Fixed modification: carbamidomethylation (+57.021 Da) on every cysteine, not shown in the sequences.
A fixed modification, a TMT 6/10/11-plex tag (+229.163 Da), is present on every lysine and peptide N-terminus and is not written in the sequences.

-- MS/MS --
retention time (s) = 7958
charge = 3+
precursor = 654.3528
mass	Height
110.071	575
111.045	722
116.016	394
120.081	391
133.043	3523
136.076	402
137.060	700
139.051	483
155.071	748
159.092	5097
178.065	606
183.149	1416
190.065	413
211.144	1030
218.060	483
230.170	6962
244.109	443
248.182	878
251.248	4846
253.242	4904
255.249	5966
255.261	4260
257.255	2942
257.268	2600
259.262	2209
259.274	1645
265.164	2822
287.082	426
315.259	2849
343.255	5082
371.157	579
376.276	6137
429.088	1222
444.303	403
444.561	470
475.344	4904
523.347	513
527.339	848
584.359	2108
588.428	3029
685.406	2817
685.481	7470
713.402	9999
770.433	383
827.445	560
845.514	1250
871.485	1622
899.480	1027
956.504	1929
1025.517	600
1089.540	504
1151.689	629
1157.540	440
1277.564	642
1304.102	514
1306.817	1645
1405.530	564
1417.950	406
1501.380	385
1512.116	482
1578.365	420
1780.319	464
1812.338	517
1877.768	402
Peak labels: 133.043 -> imm(C(cam)), 159.092 -> imm(W), 183.149 -> internal PL-CO, 190.065 -> internal GC-CO, 211.144 -> internal PL, 218.060 -> internal GC, 230.170 -> intact tag, 244.109 -> internal WG, 315.259 -> a1+, 343.255 -> b1+, 371.157 -> internal PSGE, 376.276 -> y1+, 475.344 -> y2+, 527.339 -> b3+, 584.359 -> b4+, 588.428 -> y3+, 685.406 -> a5+, 685.481 -> y4+, 713.402 -> b5+, 845.514 -> y5+, 871.485 -> a6+, 899.480 -> b6+, 956.504 -> b7+
Top hit: LPSGEWGCCPLVK
Assignment confidence: 99%
Modifications: only the fixed ones | Calculated mass: 1960.0316 Da | Precursor mass error: +2.5 ppm | Matched intensity: 58% | Bond coverage: 11 of 12 | Taxon: Cyprinodon variegatus | Residues the ladder does not order: P2-S3

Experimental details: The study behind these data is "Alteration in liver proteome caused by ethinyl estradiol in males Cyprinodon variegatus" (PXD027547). The specimen is from Cyprinodon variegatus. Proteins were cut into peptides with trypsin. Measured on LTQ Orbitrap Elite.